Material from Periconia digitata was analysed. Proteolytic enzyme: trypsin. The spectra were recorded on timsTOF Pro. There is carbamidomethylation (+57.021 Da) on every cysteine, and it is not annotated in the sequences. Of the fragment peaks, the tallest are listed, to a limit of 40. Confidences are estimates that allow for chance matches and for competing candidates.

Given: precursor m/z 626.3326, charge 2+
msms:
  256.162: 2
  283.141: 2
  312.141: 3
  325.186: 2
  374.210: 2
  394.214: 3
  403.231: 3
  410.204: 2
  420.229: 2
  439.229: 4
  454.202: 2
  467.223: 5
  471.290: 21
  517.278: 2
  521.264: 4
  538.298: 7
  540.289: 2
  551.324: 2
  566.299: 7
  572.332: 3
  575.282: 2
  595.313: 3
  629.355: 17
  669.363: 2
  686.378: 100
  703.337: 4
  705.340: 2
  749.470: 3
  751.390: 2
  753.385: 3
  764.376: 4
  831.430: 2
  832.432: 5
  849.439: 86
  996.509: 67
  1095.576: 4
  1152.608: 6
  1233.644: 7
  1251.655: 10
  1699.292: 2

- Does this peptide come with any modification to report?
  No, none.

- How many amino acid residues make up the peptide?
  It has 12 residues.

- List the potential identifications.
  * VGVFYGGTPVQK, almost certain

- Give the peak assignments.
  {"471.29": "y4", "572.33": "y5", "629.36": "y6", "686.38": "y7", "849.44": "y8", "996.51": "y9", "1095.58": "y10", "1152.61": "y11", "256.16": "b3", "403.23": "b4", "566.30": "b5", "831.43": "y8-H2O", "538.30": "a5", "325.19": "internal-PVQ", "410.20": "internal-VFY", "467.22": "internal-GVFY"}

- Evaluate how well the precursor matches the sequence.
  The calculated value is m/z 626.3402, and the resulting error is -12.2 ppm.

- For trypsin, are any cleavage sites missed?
  None.

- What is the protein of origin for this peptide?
  ATP-dependent RNA helicase SUB2 (PDIGIT_LOCUS12534, A0A9W4URC6), residues 154 to 165.